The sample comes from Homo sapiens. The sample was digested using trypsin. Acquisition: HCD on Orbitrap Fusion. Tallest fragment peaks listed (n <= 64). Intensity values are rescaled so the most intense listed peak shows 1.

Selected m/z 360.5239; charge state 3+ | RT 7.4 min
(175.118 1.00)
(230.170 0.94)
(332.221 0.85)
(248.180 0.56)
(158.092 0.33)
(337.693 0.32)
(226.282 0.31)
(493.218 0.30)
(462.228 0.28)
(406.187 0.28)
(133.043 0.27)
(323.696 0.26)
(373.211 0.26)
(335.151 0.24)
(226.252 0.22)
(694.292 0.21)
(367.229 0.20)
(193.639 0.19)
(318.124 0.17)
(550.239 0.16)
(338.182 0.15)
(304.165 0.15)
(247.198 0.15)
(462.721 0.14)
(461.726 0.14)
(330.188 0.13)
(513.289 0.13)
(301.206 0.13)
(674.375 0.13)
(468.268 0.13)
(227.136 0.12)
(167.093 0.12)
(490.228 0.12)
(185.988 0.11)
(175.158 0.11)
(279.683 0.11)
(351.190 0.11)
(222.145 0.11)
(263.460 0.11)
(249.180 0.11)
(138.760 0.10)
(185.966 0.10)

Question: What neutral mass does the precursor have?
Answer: 1078.550 Da, the result of (m/z minus 1.00728) times 3.

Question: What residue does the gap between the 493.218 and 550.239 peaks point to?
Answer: The spacing of 57.021 matches glycine (G), whose residue mass is 57.021.

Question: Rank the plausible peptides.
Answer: [TMT6plex]-RGSGSAC[Carbamidomethyl]R
Conf.: 0.99

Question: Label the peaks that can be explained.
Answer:
133.043 Imm-C(cam)
158.092 y1-NH3
175.118 y1
193.639 b1++
230.170 cleaved tag
318.124 y2-NH3
335.151 y2
337.693 b5++
373.211 b6++
406.187 y3
493.218 y4
550.239 y5
674.375 b5
694.292 y7

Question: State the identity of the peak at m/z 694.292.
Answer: m/z 694.292: y7, the last 7 residues (GSGSACR), charge 1+.

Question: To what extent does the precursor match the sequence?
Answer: Computed m/z 360.5241, giving -0.6 ppm error.

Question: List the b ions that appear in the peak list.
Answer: b1, b5 and b6.